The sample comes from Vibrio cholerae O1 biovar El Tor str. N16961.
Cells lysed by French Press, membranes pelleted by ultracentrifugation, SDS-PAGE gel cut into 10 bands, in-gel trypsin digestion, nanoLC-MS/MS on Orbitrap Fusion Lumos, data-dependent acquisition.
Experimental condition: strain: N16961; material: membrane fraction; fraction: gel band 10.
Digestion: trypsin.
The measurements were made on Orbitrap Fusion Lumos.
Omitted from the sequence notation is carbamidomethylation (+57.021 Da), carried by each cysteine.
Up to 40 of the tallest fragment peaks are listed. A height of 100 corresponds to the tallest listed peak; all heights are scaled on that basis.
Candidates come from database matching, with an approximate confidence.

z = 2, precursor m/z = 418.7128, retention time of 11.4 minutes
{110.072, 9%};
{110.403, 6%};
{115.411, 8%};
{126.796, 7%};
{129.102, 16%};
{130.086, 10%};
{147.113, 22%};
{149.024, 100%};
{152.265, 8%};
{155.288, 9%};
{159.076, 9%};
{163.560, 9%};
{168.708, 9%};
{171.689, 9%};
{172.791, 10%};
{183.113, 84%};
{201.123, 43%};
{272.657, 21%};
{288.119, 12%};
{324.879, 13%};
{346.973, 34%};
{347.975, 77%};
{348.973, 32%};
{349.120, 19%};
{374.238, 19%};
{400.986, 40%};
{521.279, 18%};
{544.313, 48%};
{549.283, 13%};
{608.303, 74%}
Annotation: 129.102 -> y1-18, 130.086 -> y1-17, 147.113 -> y1, 201.123 -> a2, 349.120 -> SM[+15.9949]N internal, 374.238 -> y3, 521.279 -> y4, 544.313 -> y5-64, 608.303 -> y5
Peptide: EVSM[+15.9949]NIK - near certain
PTMs: oxidation on M4
Theoretical neutral mass: 835.4110 Da
Mass error: +0.1 ppm
Cleavages seen: 4 of 6
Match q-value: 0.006
Protein match: Small ribosomal subunit protein uS13 (rpsM, Q9KP05)
Organism: Vibrio cholerae
Observed mass: 835.411 Da
Order not fixed by the main ion series: E1-V2, N5-I6